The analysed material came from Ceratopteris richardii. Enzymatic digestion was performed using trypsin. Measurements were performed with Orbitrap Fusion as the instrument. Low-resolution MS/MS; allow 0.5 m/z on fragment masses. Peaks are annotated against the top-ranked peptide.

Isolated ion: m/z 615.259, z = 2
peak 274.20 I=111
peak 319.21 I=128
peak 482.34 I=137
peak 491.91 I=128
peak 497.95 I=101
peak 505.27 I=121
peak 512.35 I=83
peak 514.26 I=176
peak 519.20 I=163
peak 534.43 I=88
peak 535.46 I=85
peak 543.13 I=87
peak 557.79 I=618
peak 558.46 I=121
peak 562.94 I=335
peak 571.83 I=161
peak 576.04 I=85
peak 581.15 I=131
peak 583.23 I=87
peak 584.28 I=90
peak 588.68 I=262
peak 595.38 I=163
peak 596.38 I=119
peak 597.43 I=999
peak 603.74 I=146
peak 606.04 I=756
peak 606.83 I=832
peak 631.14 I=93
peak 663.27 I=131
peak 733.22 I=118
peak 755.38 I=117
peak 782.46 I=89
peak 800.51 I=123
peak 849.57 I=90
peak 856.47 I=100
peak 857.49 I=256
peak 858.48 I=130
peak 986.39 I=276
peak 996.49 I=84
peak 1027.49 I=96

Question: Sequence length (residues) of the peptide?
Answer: Length: 11 residues.

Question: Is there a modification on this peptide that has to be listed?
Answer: Yes. Modification(s): carbamidomethylation on C6.

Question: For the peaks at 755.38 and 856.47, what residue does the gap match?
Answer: Here the gap is 101.09, a match for threonine (T) with its residue mass of 101.05.

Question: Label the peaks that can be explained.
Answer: 319.21 = y3 | 482.34 = y4 | 595.38 = y5 | 755.38 = y6 | 856.47 = y7 | 1027.49 = y9 | 514.26 = y9^2 | 571.83 = y10^2 | 562.94 = y10-H2O^2 | 606.04 = p-H2O^2

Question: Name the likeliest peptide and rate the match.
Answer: SDNGTC[+57.0215]LYDGK, probability 99%

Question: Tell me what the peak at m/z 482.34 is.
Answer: At m/z 482.34 the ion is y4, which denotes the last 4 residues (YDGK), charge 1+.

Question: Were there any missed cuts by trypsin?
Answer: None present.

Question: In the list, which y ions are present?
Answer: y3, y4, y5, y6, y7, y9 and y10.